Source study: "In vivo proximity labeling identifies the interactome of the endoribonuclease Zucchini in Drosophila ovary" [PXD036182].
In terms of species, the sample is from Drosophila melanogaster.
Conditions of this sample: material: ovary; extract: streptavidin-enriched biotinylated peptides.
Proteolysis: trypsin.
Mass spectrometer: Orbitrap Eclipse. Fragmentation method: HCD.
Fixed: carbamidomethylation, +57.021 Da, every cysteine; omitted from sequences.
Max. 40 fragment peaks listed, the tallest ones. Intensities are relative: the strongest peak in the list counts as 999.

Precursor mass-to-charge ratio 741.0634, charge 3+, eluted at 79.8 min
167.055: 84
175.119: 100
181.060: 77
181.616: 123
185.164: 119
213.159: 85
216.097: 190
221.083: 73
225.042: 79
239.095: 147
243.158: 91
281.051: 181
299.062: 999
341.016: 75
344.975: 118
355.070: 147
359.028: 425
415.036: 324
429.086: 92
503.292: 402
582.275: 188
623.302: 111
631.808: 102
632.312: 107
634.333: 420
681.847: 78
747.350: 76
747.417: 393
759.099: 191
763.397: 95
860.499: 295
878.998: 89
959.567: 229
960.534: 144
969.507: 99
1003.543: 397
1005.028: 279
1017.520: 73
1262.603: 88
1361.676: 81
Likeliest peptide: SQSYDNIRQAVVILMGSLAR, probability 90%
Modifications: none; Calculated mass: 2220.1685 Da; Precursor error: -0.1 ppm; Bonds covered: 8 of 19; Protein: Lethal (3) 80Fj, isoform A (l(3)80Fj, Q7PLL6); Location: 1267-1286
Marked peaks: y1 +R = 175.119, y5 = 503.292, y6 +M = 634.333, y7 +L = 747.417, y8 +I = 860.499, y9 +V = 959.567, y18++ = 1003.543, b2 +SQ = 216.097, b10++ = 582.275, b11 +V = 1262.603, b11++ = 631.808, b12 +V = 1361.676, int VI-CO = 185.164, int VI = 213.159, b11++ isotope = 632.312